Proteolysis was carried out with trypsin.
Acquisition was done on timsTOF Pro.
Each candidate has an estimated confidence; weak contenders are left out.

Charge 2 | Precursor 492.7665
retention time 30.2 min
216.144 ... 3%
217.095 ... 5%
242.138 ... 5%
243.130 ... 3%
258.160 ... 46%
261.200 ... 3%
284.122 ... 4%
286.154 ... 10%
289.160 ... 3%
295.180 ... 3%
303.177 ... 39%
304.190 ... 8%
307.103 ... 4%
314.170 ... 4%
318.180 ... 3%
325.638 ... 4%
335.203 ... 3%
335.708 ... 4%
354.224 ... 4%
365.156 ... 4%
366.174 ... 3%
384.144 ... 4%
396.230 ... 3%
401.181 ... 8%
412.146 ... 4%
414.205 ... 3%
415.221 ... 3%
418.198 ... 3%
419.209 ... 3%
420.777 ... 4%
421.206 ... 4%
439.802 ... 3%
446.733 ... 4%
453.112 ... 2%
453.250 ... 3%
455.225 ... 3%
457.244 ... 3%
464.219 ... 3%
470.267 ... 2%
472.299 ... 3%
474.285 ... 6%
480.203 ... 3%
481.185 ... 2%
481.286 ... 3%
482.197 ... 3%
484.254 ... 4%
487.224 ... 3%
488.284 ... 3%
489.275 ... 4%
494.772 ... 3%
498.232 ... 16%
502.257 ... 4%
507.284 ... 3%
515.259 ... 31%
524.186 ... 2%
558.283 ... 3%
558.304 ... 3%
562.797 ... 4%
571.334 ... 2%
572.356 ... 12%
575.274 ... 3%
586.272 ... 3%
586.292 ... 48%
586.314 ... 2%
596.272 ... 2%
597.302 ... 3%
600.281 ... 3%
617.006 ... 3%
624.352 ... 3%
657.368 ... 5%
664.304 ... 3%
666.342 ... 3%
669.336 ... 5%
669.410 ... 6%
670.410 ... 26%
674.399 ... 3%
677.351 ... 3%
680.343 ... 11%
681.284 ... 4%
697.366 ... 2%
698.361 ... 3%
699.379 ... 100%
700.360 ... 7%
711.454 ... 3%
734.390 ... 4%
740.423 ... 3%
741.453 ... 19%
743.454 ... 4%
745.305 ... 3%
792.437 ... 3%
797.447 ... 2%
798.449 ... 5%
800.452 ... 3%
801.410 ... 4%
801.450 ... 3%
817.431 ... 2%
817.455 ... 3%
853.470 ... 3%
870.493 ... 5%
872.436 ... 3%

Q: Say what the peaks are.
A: 699.379 -> y6; 586.292 -> y5; 258.160 -> a2; 303.177 -> y2; 515.259 -> y4; 498.232 -> y4-NH3; 286.154 -> b2; 401.181 -> y3-NH3; 798.449 -> y7; 484.254 -> parent-NH3^2; 284.122 -> internal APD; 418.198 -> y3; 470.267 -> b4

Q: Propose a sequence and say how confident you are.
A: WVIAPDQR
Assignment confidence: 99%
Other candidates: nothing close

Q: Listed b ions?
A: b2 and b4.

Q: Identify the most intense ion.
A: That's y6 at m/z 699.379, in other words the last 6 residues (IAPDQR), charge 1+.

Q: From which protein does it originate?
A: Epoxide hydrolase (CCNA_01287, A0A0H3C661), residues 63 to 70.

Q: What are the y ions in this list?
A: y2, y3, y4, y5, y6 and y7.